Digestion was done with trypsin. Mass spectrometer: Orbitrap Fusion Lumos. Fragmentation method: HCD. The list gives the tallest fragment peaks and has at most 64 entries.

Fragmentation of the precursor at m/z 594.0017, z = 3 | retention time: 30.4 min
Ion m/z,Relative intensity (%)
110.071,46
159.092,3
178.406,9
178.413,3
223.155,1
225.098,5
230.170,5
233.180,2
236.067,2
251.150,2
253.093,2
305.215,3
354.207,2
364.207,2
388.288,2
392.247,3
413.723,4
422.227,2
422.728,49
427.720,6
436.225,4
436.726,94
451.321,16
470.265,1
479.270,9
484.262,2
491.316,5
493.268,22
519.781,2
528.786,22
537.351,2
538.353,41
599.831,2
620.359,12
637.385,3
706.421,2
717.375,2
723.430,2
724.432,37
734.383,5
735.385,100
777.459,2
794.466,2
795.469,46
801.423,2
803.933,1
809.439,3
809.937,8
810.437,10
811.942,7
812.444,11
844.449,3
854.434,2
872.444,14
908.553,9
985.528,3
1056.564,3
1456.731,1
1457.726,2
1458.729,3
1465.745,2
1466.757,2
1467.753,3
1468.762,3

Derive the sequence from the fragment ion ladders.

The precursor sits at m/z 594.0017 with charge 3+, so the neutral mass is 1778.983 Da.

y ladder (C-terminus first), start = water + proton (19.018):
y1 451.321: +432.303 = K(+304.21)
y2 538.353: +87.032 = S
y3 724.432: +186.079 = W
y4 795.469: +71.037 = A
y5 908.553: +113.084 = L/I
Mass difference, last y ion to MH+: 871.44 = residues left unassigned

b series, N-terminal residue first, counted from a proton (1.007):
b1 392.247: +391.240 = S with the terminal +304.21
b2 491.316: +99.069 = V
b3 620.359: +129.043 = E
b4 735.385: +115.026 = D
b5 872.444: +137.059 = H
b6 985.528: +113.084 = L/I
b7 1056.564: +71.036 = A
Subtracting water and the last b ion from MH+: 705.42 = residues left unassigned

It matches (tmtpro)-SVEDHLAWSK(tmtpro), which is 1778.981 Da by calculation. The ladders do not distinguish L from I.

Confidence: confident, 99%
Identified fragments: 735.39: b4, 436.73: b5²⁺, 110.07: imm H, 795.47: y4, 538.35: y2, 724.43: y3, 528.79: b7²⁺, 493.27: b6²⁺, 451.32: y1, 872.44: b5, 620.36: b3, 908.55: y5, 427.72: b5-H2O²⁺, 491.32: b2, 225.10: internal-DH-CO, 305.22: whole tag, 159.09: imm W, 844.45: a5, 392.25: b1, 1056.56: b7, 985.53: b6, 854.43: b5-H2O, 253.09: internal-DH, 251.15: internal-HL, 354.21: y3-NH3²⁺, 484.26: b6-H2O²⁺, 706.42: y3-H2O, 717.38: b4-H2O, 519.78: b7-H2O²⁺, 777.46: y4-H2O, 223.16: internal-HL-CO